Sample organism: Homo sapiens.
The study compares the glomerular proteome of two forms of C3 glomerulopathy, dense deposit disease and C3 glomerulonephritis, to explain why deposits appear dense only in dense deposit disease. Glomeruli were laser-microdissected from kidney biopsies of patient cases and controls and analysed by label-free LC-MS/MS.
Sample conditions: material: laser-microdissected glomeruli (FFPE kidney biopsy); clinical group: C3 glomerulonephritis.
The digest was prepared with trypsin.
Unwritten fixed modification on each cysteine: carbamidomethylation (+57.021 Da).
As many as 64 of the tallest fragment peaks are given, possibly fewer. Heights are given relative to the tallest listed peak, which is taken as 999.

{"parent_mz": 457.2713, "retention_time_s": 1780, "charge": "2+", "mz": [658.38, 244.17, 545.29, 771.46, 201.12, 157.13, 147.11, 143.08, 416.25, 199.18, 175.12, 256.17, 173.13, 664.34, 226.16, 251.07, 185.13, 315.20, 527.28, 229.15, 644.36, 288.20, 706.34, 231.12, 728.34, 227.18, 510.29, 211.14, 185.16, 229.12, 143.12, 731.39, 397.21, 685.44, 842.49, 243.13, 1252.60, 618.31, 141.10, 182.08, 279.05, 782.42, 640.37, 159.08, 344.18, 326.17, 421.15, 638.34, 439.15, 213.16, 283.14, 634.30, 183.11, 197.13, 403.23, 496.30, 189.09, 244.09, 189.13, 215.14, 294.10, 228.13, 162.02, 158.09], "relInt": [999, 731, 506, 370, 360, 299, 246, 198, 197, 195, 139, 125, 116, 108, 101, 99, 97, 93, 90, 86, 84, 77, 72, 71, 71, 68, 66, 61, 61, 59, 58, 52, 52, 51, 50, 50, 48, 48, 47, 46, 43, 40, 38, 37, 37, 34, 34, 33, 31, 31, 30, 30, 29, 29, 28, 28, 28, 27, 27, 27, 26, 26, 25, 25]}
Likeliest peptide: AAILETAPK (almost certain)
Modified residues: none
Explained intensity: 64%
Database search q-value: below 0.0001
From protein: Ribosome-binding protein 1 (RRBP1, Q9P2E9)
Position in protein: 167-175
Taxon: Homo sapiens
Observed mass: 912.528 Da
Order taken from the database: none
Interpreted peaks: 147.11 = y1; 244.17 = y2; 315.20 = y3; 416.25 = y4; 545.29 = y5; 658.38 = y6; 771.46 = y7; 842.49 = y8; 143.08 = b2; 256.17 = b3; 226.16 = y2-H2O; 527.28 = y5-H2O; 640.37 = y6-H2O; 157.13 = internal AI-CO; 185.13 = internal AI; 199.18 = internal IL-CO; 215.14 = internal LE-CO; 227.18 = internal IL; 243.13 = internal LE; 326.17 = internal LET-H2O; 344.18 = internal LET